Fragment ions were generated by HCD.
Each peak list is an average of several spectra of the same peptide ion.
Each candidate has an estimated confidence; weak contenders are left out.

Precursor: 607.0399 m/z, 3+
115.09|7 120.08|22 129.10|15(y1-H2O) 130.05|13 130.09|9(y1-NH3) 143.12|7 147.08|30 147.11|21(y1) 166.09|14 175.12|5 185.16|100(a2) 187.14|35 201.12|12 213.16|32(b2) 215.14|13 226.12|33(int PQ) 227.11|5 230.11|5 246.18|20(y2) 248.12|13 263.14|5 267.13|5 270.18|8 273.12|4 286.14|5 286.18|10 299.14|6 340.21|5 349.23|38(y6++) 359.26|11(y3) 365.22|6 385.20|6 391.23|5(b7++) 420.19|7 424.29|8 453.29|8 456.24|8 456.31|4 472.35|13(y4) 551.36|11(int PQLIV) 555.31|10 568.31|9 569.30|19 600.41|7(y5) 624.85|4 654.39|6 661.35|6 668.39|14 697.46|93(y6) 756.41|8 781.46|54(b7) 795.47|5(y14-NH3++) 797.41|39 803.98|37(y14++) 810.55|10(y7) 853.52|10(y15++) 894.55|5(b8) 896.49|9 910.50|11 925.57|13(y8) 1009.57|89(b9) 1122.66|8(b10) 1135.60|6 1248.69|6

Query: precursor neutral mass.
1818.098 Da, i.e. (m/z − 1.00728) × 3.

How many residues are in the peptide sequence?
It has 16 residues.

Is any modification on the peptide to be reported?
No modification to report.

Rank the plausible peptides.
LVSRPLDIDLPQLIVK
Confidence: 99%

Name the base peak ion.
m/z 185.16 is due to a2, that is, the first 2 residues (LV), charge 1+, minus CO.

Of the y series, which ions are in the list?
y1, y2, y3, y4, y5, y6, y7, y8, y14 and y15.

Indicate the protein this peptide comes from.
UDP-N-acetylmuramoyl-tripeptide--D-alanyl-D-alanine ligase (murF, P11880), residues 66 to 81.